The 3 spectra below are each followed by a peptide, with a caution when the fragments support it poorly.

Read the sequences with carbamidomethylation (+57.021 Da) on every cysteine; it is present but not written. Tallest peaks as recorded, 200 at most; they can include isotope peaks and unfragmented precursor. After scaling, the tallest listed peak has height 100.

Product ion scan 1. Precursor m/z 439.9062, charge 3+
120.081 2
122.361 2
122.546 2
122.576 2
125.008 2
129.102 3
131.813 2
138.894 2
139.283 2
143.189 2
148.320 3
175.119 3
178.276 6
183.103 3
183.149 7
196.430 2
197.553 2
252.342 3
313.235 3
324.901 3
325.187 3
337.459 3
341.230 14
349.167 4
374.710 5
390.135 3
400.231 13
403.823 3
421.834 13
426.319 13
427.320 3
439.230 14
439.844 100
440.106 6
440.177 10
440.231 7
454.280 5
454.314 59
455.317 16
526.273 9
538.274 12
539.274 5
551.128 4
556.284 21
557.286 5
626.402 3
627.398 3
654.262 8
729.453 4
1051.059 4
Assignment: RLAIPISS(ph)PQR
Est. probability: 90%
Next best: RLAIPIS(ph)SPQR 10%
Modifications: phosphorylation on S8
Molecular formula: C54H97N18O18P
Peak annotations (top candidate):
175.12: y1
313.24: a3
341.23: b3
400.23: y3
426.32: a4
427.32: a4 isotope
454.31: b4
455.32: b4 isotope
556.28: y5-H3PO4
557.29: y5-H3PO4 isotope
654.26: y5

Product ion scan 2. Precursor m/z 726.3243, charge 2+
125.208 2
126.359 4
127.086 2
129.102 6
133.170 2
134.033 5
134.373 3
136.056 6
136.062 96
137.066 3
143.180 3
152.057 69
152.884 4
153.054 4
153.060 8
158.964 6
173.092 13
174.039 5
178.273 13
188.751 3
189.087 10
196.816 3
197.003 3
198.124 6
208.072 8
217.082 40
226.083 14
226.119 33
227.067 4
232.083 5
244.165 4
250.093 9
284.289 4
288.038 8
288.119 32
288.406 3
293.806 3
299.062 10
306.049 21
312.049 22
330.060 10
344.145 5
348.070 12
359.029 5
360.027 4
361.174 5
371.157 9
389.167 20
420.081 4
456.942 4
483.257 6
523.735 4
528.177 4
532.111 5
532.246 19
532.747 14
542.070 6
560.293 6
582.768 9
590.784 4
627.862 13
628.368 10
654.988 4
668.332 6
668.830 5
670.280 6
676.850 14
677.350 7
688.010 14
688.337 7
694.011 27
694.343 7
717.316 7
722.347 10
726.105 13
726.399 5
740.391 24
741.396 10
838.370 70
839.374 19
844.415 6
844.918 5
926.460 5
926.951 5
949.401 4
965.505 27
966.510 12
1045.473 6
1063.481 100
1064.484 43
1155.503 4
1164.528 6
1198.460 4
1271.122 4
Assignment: SEATPQPATSAS(ph)PK
Est. probability: 75%
Next best: SEATPQPATS(ph)ASPK 15%; SEATPQPAT(ph)SASPK 5%
Peak annotations (top candidate):
129.10: y1-H2O
173.09: AT internal
189.09: a2
198.12: PQ-CO internal
217.08: b2
226.12: PQ internal
244.17: y2
288.12: b3
361.17: a4
389.17: b4
483.26: y10-H3PO4(2+)
523.74: y10-NH3(2+)
532.25: y10(2+)
532.75: y10(2+) isotope
582.77: y11(2+)
670.28: y6
717.32: prec-H2O(2+)
740.39: y8-H3PO4
741.40: y8-H3PO4 isotope
838.37: y8
839.37: y8 isotope
949.40: y9-NH3
965.51: y10-H3PO4
966.51: y10-H3PO4 isotope
1045.47: y10-H2O
1063.48: y10
1064.48: y10 isotope
1164.53: y11

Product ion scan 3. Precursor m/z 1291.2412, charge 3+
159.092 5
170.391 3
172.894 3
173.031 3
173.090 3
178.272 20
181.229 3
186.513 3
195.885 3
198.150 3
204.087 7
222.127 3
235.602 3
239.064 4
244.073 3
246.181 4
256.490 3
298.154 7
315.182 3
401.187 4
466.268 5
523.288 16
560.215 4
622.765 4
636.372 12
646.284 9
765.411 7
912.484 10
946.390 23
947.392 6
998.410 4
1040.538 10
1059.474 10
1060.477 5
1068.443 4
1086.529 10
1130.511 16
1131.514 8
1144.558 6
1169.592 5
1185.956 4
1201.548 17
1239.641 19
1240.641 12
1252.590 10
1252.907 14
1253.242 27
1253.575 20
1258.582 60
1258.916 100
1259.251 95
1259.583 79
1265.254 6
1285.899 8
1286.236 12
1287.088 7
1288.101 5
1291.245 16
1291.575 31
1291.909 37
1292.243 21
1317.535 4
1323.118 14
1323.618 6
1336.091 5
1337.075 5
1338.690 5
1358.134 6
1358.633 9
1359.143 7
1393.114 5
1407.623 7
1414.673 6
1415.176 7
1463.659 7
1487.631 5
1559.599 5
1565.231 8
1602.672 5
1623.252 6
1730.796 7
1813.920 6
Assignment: KWSEDANDLAAGNDDSSGKGYGS(ph)QVAQQFEIGGYVK
Est. probability: 35%
Next best: KWSEDANDLAAGNDDSS(ph)GKGYGSQVAQQFEIGGYVK 35%; KWSEDANDLAAGNDDS(ph)SGKGYGSQVAQQFEIGGYVK 30%
Peak annotations (top candidate):
159.09: W immonium
246.18: y2
298.15: b2-NH3
315.18: b2
466.27: y4
523.29: y5
636.37: y6
646.28: b5
765.41: y7
912.48: y8
946.39: b8
947.39: b8 isotope
1040.54: y9
1059.47: b9
1060.48: b9 isotope
1086.53: y21-H3PO4(2+)
1130.51: b10
1131.51: b10 isotope
1201.55: b11
1239.64: y11
1240.64: y11 isotope
1258.58: b12
1259.58: b12 isotope
1287.09: y25-H3PO4(2+)
1291.25: prec(3+)
1291.58: prec(3+) isotope
1291.91: prec(3+) 2nd isotope
1292.24: prec(3+) 3rd isotope
1336.09: y25(2+)
1338.69: y12
1358.13: y27-H3PO4(2+)
1358.63: y27-H3PO4(2+) isotope
1359.14: y27-H3PO4(2+) 2nd isotope
1414.67: y28-H3PO4(2+)
1415.18: y28-H3PO4(2+) isotope
1463.66: y28(2+)
1487.63: b14
1602.67: b15

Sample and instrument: Organisms in this study: Saccharomyces cerevisiae and Homo sapiens. Instrument used: Orbitrap Fusion Lumos.